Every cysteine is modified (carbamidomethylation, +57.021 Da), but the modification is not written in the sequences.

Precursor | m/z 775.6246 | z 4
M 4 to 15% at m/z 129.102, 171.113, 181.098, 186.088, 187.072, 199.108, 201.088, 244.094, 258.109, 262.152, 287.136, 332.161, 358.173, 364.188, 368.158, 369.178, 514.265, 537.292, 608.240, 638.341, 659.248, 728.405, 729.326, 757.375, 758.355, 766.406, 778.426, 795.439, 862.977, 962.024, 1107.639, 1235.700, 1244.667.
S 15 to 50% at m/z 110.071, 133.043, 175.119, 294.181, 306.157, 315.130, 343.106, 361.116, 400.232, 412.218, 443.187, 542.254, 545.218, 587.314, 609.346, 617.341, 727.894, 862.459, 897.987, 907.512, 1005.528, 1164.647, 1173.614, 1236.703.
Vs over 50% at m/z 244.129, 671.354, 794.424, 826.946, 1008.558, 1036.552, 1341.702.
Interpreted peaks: [(175.119, "y1 +R"), (400.232, "y3 +PQ"), (537.292, "y4 +H"), (638.341, "y5 +T"), (1036.552, "y9"), (1173.614, "y10 +H"), (587.314, "y10^2"), (1244.667, "y11 +A"), (1341.702, "y12 +P"), (671.354, "y12^2"), (727.894, "y13^2 +L"), (778.426, "y14^2 +T"), (826.946, "y15^2 +P"), (862.459, "y16^2 +A"), (897.987, "y17^2 +A"), (962.024, "y19^2 +GA"), (1005.528, "y20^2 +S"), (201.088, "b2 +EA"), (361.116, "b3 +C"), (659.248, "b6 +PNS"), (343.106, "b3-H2O"), (171.113, "int(PT-CO)"), (181.098, "int(PT-H2O)"), (186.088, "int(NA)"), (199.108, "int(PT)"), (287.136, "int(ASGA)"), (306.157, "int(PAH)"), (617.341, "int(PTLPAH)"), (110.071, "imm(H)"), (133.043, "imm(C(cam))")]
Interpretation: EACPNSSASNASGAAAPTLPAHPSTLTHPQR at M+1 - fairly confident
Mods: only the fixed ones
Molecular formula: C128H204N42O46S
Calculated mass: 3097.4636 Da
Bond coverage: 18 of 30
Protein match: Tyrosine-protein kinase ZAP-70 (ZAP70, P43403)
Protein's organism: Homo sapiens
Measured neutral mass: 3098.469 Da (M+1 peak)

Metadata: The sample is from Homo sapiens. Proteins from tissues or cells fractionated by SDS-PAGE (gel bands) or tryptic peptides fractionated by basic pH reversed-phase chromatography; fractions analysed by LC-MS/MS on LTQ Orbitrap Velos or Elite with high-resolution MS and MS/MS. Proteolytic enzyme: trypsin. Fragmentation was done with HCD.